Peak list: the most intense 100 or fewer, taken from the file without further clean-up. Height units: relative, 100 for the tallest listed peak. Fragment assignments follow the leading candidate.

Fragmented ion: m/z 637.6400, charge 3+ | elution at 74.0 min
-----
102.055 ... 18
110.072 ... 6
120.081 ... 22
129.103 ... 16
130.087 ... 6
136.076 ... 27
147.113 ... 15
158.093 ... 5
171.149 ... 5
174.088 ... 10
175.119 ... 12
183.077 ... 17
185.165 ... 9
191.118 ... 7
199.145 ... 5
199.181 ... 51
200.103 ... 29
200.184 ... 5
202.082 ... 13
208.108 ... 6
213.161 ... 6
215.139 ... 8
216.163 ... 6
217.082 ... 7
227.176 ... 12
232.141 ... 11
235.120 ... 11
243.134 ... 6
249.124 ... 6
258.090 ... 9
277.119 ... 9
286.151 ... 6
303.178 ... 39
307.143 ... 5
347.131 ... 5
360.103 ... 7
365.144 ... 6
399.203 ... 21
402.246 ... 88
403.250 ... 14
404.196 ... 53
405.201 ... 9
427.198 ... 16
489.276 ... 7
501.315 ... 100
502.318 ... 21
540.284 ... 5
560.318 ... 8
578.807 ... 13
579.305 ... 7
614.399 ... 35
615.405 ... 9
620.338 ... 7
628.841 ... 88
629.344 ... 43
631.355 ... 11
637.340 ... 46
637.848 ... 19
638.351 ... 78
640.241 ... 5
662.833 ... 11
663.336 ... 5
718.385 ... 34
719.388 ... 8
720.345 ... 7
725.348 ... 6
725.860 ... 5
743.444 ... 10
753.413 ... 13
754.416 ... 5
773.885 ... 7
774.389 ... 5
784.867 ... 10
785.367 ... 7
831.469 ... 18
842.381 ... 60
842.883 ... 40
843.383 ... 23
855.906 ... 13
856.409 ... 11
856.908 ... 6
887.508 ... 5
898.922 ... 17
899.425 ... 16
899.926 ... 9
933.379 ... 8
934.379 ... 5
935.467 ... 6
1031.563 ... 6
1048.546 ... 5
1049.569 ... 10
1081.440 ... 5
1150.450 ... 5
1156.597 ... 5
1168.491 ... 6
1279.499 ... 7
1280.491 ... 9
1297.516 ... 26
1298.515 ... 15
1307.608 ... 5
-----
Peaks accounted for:
175.119  y1
232.141  y2
303.178  y3
402.246  y4
501.315  y5
614.399  y6
743.444  y7
887.508  y9
773.885  y14++
898.922  y16++
202.082  b2
365.144  b3
1081.440  b9
1297.516  b11
158.093  y1-NH3
286.151  y3-NH3
347.131  b3-H2O
1150.450  b10-H2O
1279.499  b11-H2O
1280.491  b11-NH3
174.088  a2
102.055  Imm-E
110.072  Imm-H
120.081  Imm-F
136.076  Imm-Y
403.250  y4 isotope
502.318  y5 isotope
615.405  y6 isotope
774.389  y14++ isotope
899.425  y16++ isotope
899.926  y16++ 2nd isotope
1298.515  b11 isotope
Top candidate: NSYPHFYDGSEIVVAGR
ID confidence: high, 99%
PTMs: none | Chemical formula: C86H123N23O27 | Calculated monoisotopic mass: 1909.8959 Da | Intensity explained: 36% | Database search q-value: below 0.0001 | Protein: Inter-alpha-trypsin inhibitor heavy chain H3 (Itih3, Q61704) | Location: 490-506 | Protein's organism: Mus musculus | Observed mass: 1909.898 Da | Stretches of unproven order: P4-D8

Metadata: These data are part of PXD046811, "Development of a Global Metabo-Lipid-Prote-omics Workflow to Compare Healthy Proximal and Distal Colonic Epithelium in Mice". This one is from Mus musculus. Experimental condition: genotype: wild type; health: healthy. Digestion of the proteins employed trypsin. Fragmentation by HCD; spectra measured on Q Exactive HF-X.